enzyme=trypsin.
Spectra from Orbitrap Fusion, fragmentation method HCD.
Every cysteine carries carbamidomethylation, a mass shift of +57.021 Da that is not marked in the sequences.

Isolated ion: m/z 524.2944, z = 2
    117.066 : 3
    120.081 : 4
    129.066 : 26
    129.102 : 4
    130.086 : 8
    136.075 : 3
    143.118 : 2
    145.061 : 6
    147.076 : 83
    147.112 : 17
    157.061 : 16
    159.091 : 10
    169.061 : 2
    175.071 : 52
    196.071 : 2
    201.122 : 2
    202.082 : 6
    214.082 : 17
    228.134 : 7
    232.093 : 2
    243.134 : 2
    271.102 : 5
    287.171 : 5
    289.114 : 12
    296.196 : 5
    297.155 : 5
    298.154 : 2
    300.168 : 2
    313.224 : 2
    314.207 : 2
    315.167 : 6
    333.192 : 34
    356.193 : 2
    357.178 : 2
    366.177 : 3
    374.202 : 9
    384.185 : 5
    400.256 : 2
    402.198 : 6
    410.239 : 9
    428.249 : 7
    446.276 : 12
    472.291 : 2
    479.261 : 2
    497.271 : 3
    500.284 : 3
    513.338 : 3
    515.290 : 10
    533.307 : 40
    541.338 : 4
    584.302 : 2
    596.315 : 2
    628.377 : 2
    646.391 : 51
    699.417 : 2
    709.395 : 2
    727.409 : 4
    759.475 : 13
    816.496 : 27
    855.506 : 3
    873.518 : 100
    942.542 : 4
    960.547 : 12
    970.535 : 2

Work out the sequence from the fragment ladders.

For precursor m/z 524.2944 and charge 2+: neutral mass 1046.574 Da.

y-ion series, C-terminus onward, starting at 19.018 (water plus a proton):
y1 147.112: +128.094 = K
y2 333.192: +186.080 = W
y3 446.276: +113.084 = L/I
y4 533.307: +87.031 = S
y5 646.391: +113.084 = L/I
y6 759.475: +113.084 = L/I
y7 816.496: +57.021 = G
y8 873.518: +57.022 = G
y9 960.547: +87.029 = S
The last y ion falls 87.03 short of MH+, which corresponds to S

With a proton (1.007) as the starting point, the b ladder from the N-terminus reads:
b2 175.071: +174.064 = perhaps S + S
b3 232.093: +57.022 = G
b4 289.114: +57.021 = G
b5 402.198: +113.084 = L/I

The peptide that matches is SSGGLLSLWK, with a calculated mass of 1046.576 Da. Note that the steps do not separate L from I.

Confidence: very high
Identified fragments: 147.112 y1, 333.192 y2, 446.276 y3, 533.307 y4, 646.391 y5, 759.475 y6, 816.496 y7, 873.518 y8, 960.547 y9, 175.071 b2, 232.093 b3, 289.114 b4, 402.198 b5, 129.102 y1-H2O, 130.086 y1-NH3, 628.377 y5-H2O, 855.506 y8-H2O, 942.542 y9-H2O, 157.061 b2-H2O, 214.082 b3-H2O, 271.102 b4-H2O, 384.185 b5-H2O, 497.271 b6-H2O, 584.302 b7-H2O, 147.076 a2, 374.202 a5, 117.066 int. SG-CO, 145.061 int. SG, 201.122 int. LS, 202.082 int. SGG, 228.134 int. GGL, 296.196 int. LLS-H2O, 300.168 int. LW, 314.207 int. LLS, 315.167 int. SGGL, 500.284 int. LSLW, 159.091 Imm-W